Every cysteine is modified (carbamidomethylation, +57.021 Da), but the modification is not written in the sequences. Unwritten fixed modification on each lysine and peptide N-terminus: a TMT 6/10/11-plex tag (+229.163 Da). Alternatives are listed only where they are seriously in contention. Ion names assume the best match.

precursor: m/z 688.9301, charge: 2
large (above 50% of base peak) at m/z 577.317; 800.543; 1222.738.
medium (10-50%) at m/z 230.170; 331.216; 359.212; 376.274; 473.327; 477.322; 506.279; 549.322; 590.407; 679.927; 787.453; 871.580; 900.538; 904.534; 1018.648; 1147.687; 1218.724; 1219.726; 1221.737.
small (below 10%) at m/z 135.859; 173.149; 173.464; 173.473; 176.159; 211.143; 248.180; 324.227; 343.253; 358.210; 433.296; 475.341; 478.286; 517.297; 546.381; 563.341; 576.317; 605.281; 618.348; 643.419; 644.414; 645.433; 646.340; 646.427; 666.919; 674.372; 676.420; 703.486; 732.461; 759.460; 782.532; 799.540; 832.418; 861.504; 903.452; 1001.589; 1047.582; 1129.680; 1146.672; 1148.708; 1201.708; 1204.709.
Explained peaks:
y(1)	376.274
y(2)	477.322
y(3)	590.407
y(4)	703.486
y(5)	800.543
y(6)	871.580
y(7)	1018.648
b(1)	359.212
b(2)	506.279
b(3)	577.317
b(4)	674.372
b(5)	787.453
b(6)	900.538
b(7)	1001.589
y(5)-H2O	782.532
a(1)	331.216
a(2)	478.286
a(3)	549.322
a(5)	759.460
precursor-H2O++	679.927
internal-PL	211.143
internal-PLL	324.227
whole tag	230.170
Top candidate: EFAPLLTK (0.99)
PTMs: only the fixed ones
Molecular formula: C60[13C]8H111N11[15N]2O16
Explained intensity: 62%
Bonds covered: 7 of 7
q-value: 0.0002
Protein match: Reductase-like protein (CTHT_0068090, G0SGZ3)
Taxon: Chaetomium thermophilum
Measured neutral mass: 1375.846 Da
Residues whose order the peaks leave open: none
Looks chimeric with: TWEWAVK, 2+, precursor 689.40. Ions: y(2) 475.341, b(2) 517.297, y(3) 546.381, b(3) 646.340, y(4) 732.461, b(4) 832.418, y(5) 861.504, b(5) 903.452, y(6) 1047.582

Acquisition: This one is from Thermochaetoides thermophila. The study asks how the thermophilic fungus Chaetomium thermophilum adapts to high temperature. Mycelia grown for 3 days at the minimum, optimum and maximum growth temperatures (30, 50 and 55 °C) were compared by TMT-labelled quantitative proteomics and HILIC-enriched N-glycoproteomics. The sample: strain: CGMCC 3.17990; material: mycelium; medium: CCM medium; time: 3 days growth; temperature: 30, 50 and 55 °C mixed in one TMT set; fraction: 15. Enzyme used for proteolysis: trypsin. The instrument was Q Exactive Plus, and the fragmentation method was HCD.